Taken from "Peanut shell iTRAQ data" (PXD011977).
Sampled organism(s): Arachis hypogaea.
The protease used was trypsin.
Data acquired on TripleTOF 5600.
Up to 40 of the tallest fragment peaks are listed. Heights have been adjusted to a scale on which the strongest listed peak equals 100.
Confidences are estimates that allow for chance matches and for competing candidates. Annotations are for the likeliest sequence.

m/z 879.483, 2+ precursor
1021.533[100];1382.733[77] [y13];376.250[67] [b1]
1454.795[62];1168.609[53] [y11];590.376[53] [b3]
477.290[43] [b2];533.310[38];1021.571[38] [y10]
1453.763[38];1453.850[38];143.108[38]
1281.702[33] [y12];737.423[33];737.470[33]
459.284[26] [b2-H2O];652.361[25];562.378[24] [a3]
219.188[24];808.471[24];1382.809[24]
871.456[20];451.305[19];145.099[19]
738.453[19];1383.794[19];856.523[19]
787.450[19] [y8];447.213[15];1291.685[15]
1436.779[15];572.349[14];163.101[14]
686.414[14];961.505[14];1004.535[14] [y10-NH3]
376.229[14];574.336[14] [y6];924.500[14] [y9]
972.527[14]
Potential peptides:
1. [+304.2054]-ATIFPHNVGLGATR | 0.99
Modifications: an iTRAQ 8-plex tag on the N-terminus | Matched intensity: 40% | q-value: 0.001 | Neutral mass: 1756.951 Da